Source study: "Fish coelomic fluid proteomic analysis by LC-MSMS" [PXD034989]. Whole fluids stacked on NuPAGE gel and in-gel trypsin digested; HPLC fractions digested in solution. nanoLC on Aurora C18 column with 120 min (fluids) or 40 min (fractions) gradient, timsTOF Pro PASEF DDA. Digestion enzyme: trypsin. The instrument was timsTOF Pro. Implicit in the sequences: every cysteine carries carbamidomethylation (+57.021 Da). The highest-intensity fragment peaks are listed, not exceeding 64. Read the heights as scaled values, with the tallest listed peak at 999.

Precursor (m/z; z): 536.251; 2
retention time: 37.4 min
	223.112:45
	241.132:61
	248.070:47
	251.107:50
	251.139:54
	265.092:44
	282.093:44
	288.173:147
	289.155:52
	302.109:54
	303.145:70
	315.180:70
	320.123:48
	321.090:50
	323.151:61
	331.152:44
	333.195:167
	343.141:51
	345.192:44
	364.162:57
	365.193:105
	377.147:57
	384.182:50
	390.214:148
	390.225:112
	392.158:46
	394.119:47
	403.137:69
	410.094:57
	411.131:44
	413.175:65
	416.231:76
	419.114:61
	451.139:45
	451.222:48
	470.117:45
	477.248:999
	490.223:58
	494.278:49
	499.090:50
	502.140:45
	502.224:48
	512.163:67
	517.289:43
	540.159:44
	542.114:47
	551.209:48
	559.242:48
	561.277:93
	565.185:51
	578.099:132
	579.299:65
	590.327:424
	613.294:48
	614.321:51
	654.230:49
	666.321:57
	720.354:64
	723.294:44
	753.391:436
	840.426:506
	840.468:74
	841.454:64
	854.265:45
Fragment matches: CS internal (248.070) | y2-18 (315.180) | y2 (333.195) | y3 (390.214) | CSY internal (411.131) | SYIS internal (451.222) | y4 (477.248) | y5 (590.327) | y6 (753.391) | y7 (840.426)
Suggested sequence: ACSYISGWK
Match confidence: near certain
Modified residues: only the fixed ones
Theoretical neutral mass: 1070.4855 Da
Intensity explained: 47%
Cleavages seen: 6 of 8
From protein: Zona pellucida sperm-binding protein 3 (A0A8C9XXY7)
Position in protein: 336-344
Neutral mass: 1070.487 Da